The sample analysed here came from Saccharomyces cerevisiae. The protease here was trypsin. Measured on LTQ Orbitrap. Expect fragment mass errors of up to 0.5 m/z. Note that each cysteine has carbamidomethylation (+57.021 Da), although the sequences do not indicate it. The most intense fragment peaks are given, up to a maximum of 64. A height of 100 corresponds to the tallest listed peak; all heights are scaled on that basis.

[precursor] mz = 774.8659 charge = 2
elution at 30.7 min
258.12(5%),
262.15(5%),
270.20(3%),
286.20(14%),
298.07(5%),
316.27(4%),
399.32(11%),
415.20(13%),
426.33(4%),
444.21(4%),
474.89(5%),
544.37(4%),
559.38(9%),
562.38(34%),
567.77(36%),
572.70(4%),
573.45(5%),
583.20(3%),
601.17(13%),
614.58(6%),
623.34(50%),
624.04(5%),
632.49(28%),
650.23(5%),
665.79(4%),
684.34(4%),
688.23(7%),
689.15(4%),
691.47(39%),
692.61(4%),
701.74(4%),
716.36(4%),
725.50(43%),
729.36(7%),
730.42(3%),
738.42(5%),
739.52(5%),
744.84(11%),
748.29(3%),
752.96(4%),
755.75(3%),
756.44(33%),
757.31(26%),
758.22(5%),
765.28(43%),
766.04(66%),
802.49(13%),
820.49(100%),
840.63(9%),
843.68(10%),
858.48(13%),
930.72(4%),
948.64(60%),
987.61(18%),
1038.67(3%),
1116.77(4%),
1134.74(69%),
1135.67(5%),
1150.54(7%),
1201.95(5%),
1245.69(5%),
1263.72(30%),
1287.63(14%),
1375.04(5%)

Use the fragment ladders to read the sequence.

For the precursor at m/z 774.8659 in charge state 2+, the neutral mass is 1547.717 Da.

y ladder as read from the C-terminus, with water plus a proton (19.018) as the base:
y2 262.15: +243.13 = tentatively D + K/Q, or E + N, or G + W, or R + S, order unknown
y3 399.32: +137.17 = H
y4 562.38: +163.06 = Y
y5 691.47: +129.09 = E
y6 820.49: +129.02 = E
y7 948.64: +128.15 = K/Q
y8 1134.74: +186.10 = W
y9 1263.72: +128.98 = E
From the end of the y ladder to the whole peptide (MH+): 285.00 = tentatively E + R, or V + W, order unknown

Starting from a proton (1.007), the b series reads from the N-terminus:
b2 286.20: +285.19 = tentatively E + R, or V + W, order unknown
b3 415.20: +129.00 = E
b4 601.17: +185.97 = W
b5 729.36: +128.19 = K/Q
b6 858.48: +129.12 = E
b7 987.61: +129.13 = E
b8 1150.54: +162.93 = Y
b9 1287.63: +137.09 = H
The last b ion falls 243.08 short of MH+ minus water, which corresponds to tentatively D + K/Q, or E + N, or G + W, or R + S, order unknown

So far the sequence reads [285.19]EW(K/Q)EEYH[243.13], with masses in place of the unread parts.

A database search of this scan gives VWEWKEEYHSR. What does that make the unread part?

VW weighs 285.148, for the gap of 285.19.
SR weighs 243.133, for the gap of 243.13.
Total: 1547.716 Da calculated, 1547.717 Da from the precursor.

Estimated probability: 0.99
Fragment assignments:
| m/z | ion |
|---|---|
| 262.15 | y2 +SR |
| 399.32 | y3 +H |
| 562.38 | y4 +Y |
| 691.47 | y5 +E |
| 820.49 | y6 +E |
| 948.64 | y7 +K |
| 474.89 | y7²⁺ |
| 1134.74 | y8 +W |
| 567.77 | y8²⁺ |
| 1263.72 | y9 +E |
| 632.49 | y9²⁺ |
| 725.50 | y10²⁺ +W |
| 286.20 | b2 +VW |
| 415.20 | b3 +E |
| 601.17 | b4 +W |
| 729.36 | b5 +K |
| 858.48 | b6 +E |
| 987.61 | b7 +E |
| 1150.54 | b8 +Y |
| 1287.63 | b9 +H |
| 544.37 | y4-H2O |
| 802.49 | y6-H2O |
| 1116.77 | y8-H2O |
| 1245.69 | y9-H2O |
| 840.63 | b6-H2O |
| 258.12 | a2 |
| 573.45 | a4 |
| 766.04 | p-H2O²⁺ |
| 692.61 | y5 M+1 |
| 730.42 | b5 M+1 |
| 1135.67 | y8 M+1 |